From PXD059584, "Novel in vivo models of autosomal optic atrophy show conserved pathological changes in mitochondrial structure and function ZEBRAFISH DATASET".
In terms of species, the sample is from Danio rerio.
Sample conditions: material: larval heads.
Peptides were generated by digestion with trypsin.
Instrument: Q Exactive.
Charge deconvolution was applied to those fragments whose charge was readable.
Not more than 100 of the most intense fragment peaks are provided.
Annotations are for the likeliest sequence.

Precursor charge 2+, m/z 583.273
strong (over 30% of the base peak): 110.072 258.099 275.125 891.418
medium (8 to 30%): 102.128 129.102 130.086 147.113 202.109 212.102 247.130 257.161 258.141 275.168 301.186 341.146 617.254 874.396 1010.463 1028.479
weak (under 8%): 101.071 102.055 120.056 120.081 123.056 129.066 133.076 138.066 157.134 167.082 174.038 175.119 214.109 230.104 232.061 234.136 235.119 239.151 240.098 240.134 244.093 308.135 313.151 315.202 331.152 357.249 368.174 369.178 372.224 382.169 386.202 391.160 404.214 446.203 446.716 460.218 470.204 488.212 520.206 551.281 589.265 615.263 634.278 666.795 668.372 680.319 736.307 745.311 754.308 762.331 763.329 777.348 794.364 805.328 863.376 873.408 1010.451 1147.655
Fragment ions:
- y7, 891.418
- b2, 275.125
- immonium H, 110.072
- y8, 1028.479
- a2, 247.130
- y1-H2O, 129.102
- y1, 147.113
- internal PNEFE, 617.254
- y2-NH3, 258.141
- internal PNE, 341.146
- y7-NH3, 874.396
- y8-H2O, 1010.463
- y1-NH3, 130.086
- y2, 275.168
- y2-H2O, 257.161
- internal PN, 212.102
- immonium F, 120.081
- internal PNEF, 488.212
- y4, 551.281
- b6-NH3, 745.311
- immonium Q, 101.071
- y3-H2O, 386.202
- internal HP, 235.119
- y6, 794.364
- b5, 615.263
- y5, 680.319
- b5²⁺, 308.135
- y3, 404.214
- immonium E, 102.055
- y7-H2O, 873.408
- internal NEF, 391.160
- b6, 762.331
- internal NE, 244.093
- y6-NH3, 777.348
- internal NEFE, 520.206
Ranked matches: {"HHPNEFEQK": "99%"}
Mods: none | Molecular formula: C51H72N16O16 | Bond coverage: 8 of 8 | Source protein: NADH dehydrogenase [ubiquinone] 1 subunit C2 (ndufc2, Q5BJK4) | Species: Danio rerio | Precursor neutral mass: 1164.531 Da | Order not fixed by the main ion series: none